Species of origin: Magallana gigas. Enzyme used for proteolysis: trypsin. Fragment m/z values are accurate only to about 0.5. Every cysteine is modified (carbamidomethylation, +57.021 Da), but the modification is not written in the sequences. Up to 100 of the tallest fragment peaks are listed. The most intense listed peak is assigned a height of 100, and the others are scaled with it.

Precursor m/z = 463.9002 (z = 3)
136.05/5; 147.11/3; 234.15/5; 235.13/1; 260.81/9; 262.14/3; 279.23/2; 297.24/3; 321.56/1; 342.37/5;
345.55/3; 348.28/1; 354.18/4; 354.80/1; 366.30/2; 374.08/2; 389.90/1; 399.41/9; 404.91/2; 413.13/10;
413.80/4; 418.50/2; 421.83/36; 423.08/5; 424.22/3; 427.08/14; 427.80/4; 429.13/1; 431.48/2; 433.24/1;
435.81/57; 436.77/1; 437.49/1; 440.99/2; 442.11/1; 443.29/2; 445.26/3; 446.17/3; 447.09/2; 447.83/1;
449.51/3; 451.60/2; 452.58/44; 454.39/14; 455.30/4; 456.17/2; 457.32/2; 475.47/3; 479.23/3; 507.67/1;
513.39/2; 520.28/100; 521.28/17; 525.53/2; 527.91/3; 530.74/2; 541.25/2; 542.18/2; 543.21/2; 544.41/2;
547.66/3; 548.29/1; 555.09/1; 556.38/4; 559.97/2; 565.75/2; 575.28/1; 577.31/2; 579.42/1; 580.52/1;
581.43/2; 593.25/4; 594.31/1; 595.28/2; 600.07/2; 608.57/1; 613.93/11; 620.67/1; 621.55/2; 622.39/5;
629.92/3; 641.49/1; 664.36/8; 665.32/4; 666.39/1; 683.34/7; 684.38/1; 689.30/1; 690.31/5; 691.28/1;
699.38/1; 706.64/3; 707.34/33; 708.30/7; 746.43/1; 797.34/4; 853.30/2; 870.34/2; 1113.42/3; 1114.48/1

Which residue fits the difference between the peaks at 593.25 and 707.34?
A difference of 114.09 is observed; it matches asparagine (N), residue mass 114.04.

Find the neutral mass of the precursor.
Result 1388.679 Da; calc: (m/z − 1.00728) × 3.

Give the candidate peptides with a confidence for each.
MFSLNNYPYIK
Reliability: 0.99

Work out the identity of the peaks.
Imm-Y 136.05 | y1+ 147.11 | y4++ 260.81 | b2+ 279.23 | b5++ 297.24 | y5++ 342.37 | b6++ 354.18 | y6++ 399.41 | b7-H2O++ or b7-NH3++ 427.08 | b7++ 435.81 | b4+ 479.23 | y4+ 520.28 | y4+ 13C 521.28 | y9++ 556.38 | b9++ 565.75 | b5+ 593.25 | b5+ 13C 594.31 | b10++ 622.39 | y10++ 629.92 | y5+ 683.34 | y5+ 13C 684.38 | b6-NH3+ 690.31 | b6-NH3+ 13C 691.28 | b6+ 707.34 | b6+ 13C 708.30 | y6+ 797.34 | b7+ 870.34 | b9-NH3+ 1113.42 | b9-NH3+ 13C 1114.48

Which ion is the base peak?
The peak at m/z 520.28 comes from y4+, that is, the last 4 residues (PYIK), charge 1+.

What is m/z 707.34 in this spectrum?
The signal at m/z 707.34 corresponds to b6+, namely the first 6 residues (MFSLNN), charge 1+.